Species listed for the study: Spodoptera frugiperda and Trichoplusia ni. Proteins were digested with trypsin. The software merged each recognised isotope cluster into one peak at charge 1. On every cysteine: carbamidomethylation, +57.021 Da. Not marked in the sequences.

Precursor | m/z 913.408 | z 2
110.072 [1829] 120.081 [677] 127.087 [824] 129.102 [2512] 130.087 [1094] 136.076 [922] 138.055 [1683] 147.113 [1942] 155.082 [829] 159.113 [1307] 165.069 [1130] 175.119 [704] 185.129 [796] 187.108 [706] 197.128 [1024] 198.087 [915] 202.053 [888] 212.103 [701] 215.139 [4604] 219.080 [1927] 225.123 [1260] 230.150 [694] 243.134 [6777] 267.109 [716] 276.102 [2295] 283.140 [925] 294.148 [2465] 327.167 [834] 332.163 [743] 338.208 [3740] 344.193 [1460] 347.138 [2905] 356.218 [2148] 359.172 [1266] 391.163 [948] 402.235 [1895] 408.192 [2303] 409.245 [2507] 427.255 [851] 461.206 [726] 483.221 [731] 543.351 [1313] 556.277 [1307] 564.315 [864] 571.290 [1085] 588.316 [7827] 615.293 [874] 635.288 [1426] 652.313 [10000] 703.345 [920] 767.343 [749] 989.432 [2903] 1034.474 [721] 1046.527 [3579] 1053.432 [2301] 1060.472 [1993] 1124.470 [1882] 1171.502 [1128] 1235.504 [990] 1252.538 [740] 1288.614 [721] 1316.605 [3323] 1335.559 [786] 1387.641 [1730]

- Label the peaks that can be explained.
  147.11: y1; 294.15: y2; 408.19: y3; 652.31: y5; 767.34: y6; 1053.43: y9; 1124.47: y10; 1252.54: y11; 243.13: b2; 356.22: b3; 427.26: b4; 129.10: y1-H2O; 130.09: y1-NH3; 230.15: y2-CH4SO; 344.19: y3-CH4SO; 391.16: y3-NH3; 588.32: y5-CH4SO; 635.29: y5-NH3; 703.35: y6-CH4SO; 989.43: y9-CH4SO; 1060.47: y10-CH4SO; 1235.50: y11-NH3; 1335.56: y12-CH4SO; 225.12: b2-H2O; 338.21: b3-H2O; 409.25: b4-H2O; 556.28: b5-H2O; 215.14: a2; 185.13: internal LA; 219.08: internal AM[Oxidation]; 276.10: internal M[Oxidation]Q; 332.16: internal LAM[Oxidation]; 347.14: internal AM[Oxidation]Q; 359.17: internal PFN; 120.08: Imm-F

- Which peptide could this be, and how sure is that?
  * ELLAM[Oxidation]QAGNDDPFNM[Oxidation]K: high, 99%

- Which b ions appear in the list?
  b2, b3 and b4.

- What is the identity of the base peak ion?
  m/z 652.313 represents y5, namely the last 5 residues (PFNMK), charge 1+.